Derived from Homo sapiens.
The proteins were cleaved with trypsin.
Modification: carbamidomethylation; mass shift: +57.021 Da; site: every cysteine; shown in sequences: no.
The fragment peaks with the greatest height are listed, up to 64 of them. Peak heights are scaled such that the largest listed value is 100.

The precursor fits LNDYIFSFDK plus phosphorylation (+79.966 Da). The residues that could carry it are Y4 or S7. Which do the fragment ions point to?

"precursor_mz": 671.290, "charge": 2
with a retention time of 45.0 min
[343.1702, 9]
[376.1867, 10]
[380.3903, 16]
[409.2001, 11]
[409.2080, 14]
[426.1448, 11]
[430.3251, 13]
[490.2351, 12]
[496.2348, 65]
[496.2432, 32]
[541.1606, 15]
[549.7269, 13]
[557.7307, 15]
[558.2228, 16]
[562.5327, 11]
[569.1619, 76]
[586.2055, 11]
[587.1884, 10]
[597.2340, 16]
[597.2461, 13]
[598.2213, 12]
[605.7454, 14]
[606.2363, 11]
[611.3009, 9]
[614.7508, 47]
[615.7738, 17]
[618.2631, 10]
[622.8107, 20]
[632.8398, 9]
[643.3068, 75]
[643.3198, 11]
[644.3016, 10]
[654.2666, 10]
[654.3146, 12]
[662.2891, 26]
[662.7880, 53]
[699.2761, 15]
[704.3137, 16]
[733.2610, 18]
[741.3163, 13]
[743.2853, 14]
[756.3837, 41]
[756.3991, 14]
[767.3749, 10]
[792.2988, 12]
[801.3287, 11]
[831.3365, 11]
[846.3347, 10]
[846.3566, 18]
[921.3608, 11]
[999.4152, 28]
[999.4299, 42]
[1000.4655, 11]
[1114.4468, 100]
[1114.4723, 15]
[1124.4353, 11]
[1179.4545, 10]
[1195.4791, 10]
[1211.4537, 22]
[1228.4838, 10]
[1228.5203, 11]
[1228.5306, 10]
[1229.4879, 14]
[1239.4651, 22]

The modification must be on Y4, not on S7, to fit y4 at 496.2432, y5 at 643.3068 and b5 at 699.2761. Y4 bears the modification, and the peptide is LNDY(ph)IFSFDK.

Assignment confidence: firm
Peak annotations: 409.2080 (y3); 496.2432 (y4); 557.7307 (y8^2); 569.1619 (b4-NH3); 605.7454 (y9-H2O^2); 606.2363 (y9-NH3^2); 614.7508 (y9^2); 643.3068 (y5); 662.2891 (p-H2O^2); 662.7880 (p-NH3^2); 699.2761 (b5); 756.3991 (y6); 846.3347 (b6); 999.4152 (y7); 1114.4468 (y8); 1195.4791 (b9); 1211.4537 (y9-NH3); 1228.4838 (y9); 1229.4879 (y9 M+1)